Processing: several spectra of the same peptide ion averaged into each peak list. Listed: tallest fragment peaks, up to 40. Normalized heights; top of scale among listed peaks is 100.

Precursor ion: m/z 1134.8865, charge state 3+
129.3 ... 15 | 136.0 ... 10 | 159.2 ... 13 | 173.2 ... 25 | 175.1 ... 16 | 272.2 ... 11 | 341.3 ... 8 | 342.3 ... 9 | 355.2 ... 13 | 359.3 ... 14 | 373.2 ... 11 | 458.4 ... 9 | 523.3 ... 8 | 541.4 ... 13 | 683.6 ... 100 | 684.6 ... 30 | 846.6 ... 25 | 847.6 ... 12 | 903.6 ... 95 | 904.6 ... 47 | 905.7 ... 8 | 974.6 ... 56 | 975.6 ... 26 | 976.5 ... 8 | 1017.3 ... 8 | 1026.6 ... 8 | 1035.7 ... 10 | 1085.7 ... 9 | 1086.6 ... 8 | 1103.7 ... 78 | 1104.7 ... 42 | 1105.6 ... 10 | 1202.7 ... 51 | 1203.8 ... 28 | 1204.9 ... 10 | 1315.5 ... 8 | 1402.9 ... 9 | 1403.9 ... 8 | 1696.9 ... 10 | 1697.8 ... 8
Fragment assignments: y1 175.1, y3 359.3, y4 458.4, y7 683.6, y8 846.6, y9 903.6, y10 974.6, y11 1103.7, y12 1202.7, y14 1402.9, b3 272.2, b4 373.2, y3-H2O 341.3, y11-H2O 1085.7, b4-H2O 355.2, b5-H2O 541.4, b20-H2O^2+ 1035.7, a2 173.2, y3-NH3 or y7^2+ 342.3, imm W 159.2, y7 M+1 684.6, y8 M+1 847.6, y9 M+1 904.6, y10 M+1 975.6, y11 M+1 1104.7, y12 M+1 1203.8, y14 M+1 1403.9
Call: SIATWLQDN[Deamidated]HDGSTGLSTDSLVEAGYPGAVALR
Conf.: low
Other contenders: SIATWLQ[Deamidated]DNHDGSTGLSTDSLVEAGYPGAVALR, low
These differ only in where the modification sits.

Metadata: Material from Zea mays was analysed. Note that fragmentation was by HCD. MS2 resolution: low (0.5 m/z tolerance).